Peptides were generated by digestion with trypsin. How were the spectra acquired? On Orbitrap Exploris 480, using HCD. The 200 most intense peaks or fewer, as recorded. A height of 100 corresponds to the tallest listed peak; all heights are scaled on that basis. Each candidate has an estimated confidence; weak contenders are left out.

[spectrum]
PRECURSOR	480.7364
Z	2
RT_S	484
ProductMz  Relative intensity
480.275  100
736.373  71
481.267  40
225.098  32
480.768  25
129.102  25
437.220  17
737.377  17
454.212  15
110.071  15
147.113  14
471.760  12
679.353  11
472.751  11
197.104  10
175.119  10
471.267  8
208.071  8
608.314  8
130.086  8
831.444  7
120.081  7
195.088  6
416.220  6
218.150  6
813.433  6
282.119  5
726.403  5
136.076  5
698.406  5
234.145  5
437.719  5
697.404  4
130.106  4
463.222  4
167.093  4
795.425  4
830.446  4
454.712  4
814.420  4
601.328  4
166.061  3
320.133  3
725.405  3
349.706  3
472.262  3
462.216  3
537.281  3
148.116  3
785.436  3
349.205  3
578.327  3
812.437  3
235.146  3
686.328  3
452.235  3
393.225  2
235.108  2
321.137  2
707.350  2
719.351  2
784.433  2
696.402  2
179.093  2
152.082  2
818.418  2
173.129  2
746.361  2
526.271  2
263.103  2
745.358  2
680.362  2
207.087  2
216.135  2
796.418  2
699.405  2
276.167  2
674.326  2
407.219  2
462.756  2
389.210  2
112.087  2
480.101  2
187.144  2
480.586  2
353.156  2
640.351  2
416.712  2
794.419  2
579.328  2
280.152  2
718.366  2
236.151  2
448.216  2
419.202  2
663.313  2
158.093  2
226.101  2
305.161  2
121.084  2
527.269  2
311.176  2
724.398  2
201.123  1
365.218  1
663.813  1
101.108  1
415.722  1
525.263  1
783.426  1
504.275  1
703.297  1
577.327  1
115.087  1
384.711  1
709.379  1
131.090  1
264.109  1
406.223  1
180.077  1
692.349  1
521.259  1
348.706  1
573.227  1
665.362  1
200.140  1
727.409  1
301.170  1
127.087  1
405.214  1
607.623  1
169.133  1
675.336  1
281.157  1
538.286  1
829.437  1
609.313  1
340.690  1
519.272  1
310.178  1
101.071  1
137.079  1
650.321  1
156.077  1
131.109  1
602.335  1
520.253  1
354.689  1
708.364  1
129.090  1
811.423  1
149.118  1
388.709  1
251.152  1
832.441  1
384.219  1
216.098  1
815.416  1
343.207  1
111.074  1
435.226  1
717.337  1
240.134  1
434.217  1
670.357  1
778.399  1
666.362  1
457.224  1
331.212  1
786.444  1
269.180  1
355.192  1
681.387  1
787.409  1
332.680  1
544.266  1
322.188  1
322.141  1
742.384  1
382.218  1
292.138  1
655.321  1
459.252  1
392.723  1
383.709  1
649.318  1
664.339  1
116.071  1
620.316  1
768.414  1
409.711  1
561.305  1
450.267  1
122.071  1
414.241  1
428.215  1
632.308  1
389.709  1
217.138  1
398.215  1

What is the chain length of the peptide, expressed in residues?
Length: 9 residues.

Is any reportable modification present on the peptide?
No, there is none to report.

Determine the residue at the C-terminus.
Arginine [R].

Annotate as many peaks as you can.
[(175.119, "y1"), (322.188, "y2"), (537.281, "y4"), (608.314, "y5"), (679.353, "y6"), (736.373, "y7"), (437.220, "y8^2+"), (225.098, "b2"), (282.119, "b3"), (353.156, "b4"), (158.093, "y1-NH3"), (305.161, "y2-NH3"), (419.202, "y3-NH3"), (519.272, "y4-H2O"), (520.253, "y4-NH3"), (718.366, "y7-H2O"), (719.351, "y7-NH3"), (428.215, "y8-H2O^2+"), (207.087, "b2-H2O"), (197.104, "a2"), (167.093, "HG-CO internal"), (195.088, "HG internal"), (216.098, "TN internal"), (110.071, "imm H"), (112.087, "imm R-NH3"), (120.081, "imm F"), (111.074, "imm H isotope"), (121.084, "imm F isotope"), (226.101, "b2 isotope"), (437.719, "y8^2+ isotope"), (538.286, "y4 isotope"), (609.313, "y5 isotope"), (680.362, "y6 isotope"), (737.377, "y7 isotope")]

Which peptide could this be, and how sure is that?
SHGAATNFR
Probability: 99%
Lower-ranked matches: nothing close

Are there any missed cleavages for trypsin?
Zero.

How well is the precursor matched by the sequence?
Calculated m/z: 480.7359; error: +1.0 ppm.